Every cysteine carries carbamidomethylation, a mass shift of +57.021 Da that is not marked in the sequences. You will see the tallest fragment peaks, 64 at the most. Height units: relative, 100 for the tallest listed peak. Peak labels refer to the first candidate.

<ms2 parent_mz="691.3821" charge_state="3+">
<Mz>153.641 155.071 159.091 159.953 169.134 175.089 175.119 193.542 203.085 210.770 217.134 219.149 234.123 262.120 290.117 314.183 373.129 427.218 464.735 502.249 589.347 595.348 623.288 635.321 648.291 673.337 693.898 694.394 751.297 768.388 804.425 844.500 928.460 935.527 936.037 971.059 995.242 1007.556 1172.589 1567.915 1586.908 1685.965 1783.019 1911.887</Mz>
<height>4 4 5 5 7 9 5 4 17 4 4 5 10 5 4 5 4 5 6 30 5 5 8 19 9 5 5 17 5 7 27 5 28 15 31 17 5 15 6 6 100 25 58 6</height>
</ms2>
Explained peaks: y14 = 1586.908, y16 = 1783.019, y17++ 13C = 936.037, y15 = 1685.965, y18++ = 971.059, b2 = 203.085, y17++ = 935.527, a2 = 175.089, y12++ = 693.898, y1 = 175.119, imm(W) = 159.091, a3 = 262.120, b3 = 290.117
Plausible peptides:
* MASPVSITWAVRPLTLSSR (confidence 90%)
Modified residues: none; Molecular formula: C92H154N26O26S; Mass error: -0.2 ppm; Matched intensity: 52%; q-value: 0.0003; Protein's organism: Homo sapiens; Neutral mass: 2071.124 Da

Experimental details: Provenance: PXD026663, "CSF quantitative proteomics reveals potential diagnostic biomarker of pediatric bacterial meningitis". Organism: Homo sapiens. Experimental condition: material: cerebrospinal fluid. Proteins were subjected to digestion with trypsin. The measurements were made on Q Exactive. Multiply charged fragments may be listed at their singly charged m/z, since the data were charge-deconvoluted.